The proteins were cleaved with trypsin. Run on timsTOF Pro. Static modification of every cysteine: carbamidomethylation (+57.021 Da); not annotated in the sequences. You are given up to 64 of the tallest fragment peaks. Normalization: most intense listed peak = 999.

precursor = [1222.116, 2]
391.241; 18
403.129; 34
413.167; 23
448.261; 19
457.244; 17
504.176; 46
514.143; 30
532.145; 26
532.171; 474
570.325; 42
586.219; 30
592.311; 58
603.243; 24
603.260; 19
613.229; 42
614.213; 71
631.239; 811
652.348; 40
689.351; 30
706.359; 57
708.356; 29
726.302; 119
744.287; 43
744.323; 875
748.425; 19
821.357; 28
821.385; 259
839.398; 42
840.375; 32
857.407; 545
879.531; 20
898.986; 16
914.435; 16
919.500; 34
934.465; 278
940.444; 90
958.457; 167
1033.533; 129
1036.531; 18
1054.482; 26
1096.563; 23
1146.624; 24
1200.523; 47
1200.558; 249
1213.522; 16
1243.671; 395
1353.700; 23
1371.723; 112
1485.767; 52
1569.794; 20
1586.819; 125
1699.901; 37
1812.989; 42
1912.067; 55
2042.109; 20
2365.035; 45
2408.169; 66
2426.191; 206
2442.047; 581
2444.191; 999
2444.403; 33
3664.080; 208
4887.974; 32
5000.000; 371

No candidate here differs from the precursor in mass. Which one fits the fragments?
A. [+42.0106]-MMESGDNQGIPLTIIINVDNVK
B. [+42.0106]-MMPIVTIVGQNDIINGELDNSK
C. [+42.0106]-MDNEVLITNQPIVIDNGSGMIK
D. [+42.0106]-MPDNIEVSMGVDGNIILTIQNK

Result: C, [+42.0106]-MDNEVLITNQPIVIDNGSGMIK.

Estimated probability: 0.99
Marked peaks: 744.323 [b6], 631.239 [b5], 857.407 [b7], 532.171 [b4], 1243.671 [y12], 934.465 [y9], 821.385 [y8], 1200.558 [b10], 958.457 [b8], 1033.533 [y10], 1586.819 [y15], 726.302 [b6-H2O], 1371.723 [y13], 940.444 [b8-H2O], 614.213 [b5-NH3], 592.311 [y6], 706.359 [y7], 1912.067 [y18], 1485.767 [y14], 504.176 [a4], 613.229 [b5-H2O], 1812.989 [y17], 839.398 [b7-H2O], 1699.901 [y16], 403.129 [b3], 840.375 [b7-NH3], 1054.482 [b9-H2O], 603.243 [a5], 1146.624 [y11], 1569.794 [y15-NH3], 448.261 [y4], 391.241 [y3], 457.244 [internal ITNQ]